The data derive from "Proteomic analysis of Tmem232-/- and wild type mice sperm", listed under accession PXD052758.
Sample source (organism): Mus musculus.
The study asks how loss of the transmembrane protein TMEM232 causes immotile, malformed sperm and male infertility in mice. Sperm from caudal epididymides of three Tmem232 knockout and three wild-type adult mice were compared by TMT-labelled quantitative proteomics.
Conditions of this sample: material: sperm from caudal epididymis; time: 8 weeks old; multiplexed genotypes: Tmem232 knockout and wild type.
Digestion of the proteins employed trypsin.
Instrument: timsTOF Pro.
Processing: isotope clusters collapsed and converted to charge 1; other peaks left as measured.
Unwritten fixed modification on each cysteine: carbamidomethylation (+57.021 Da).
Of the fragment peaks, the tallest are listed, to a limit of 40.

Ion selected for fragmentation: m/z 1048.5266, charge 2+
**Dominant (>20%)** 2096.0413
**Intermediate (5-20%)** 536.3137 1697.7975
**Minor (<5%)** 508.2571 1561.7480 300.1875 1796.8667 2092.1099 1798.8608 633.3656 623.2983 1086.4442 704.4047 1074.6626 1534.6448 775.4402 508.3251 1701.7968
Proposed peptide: SIVVHPAAGYMFLSDWFR
Probability correct: 0.90
Mods: none | Calculated mass: 2095.0350 Da | Error: +1.8 ppm | Protein: Low-density lipoprotein receptor-related protein 2 (Lrp2, A2ARV4) | Neutral mass: 2095.039 Da | Stretches of unproven order: S1-V3, G9-S14, W16-R18
Assigned peaks:
536.3137 → b5
1697.7975 → y14
508.2571 → y3
300.1875 → b3
1796.8667 → y15
633.3656 → b6
623.2983 → y4
704.4047 → b7
775.4402 → b8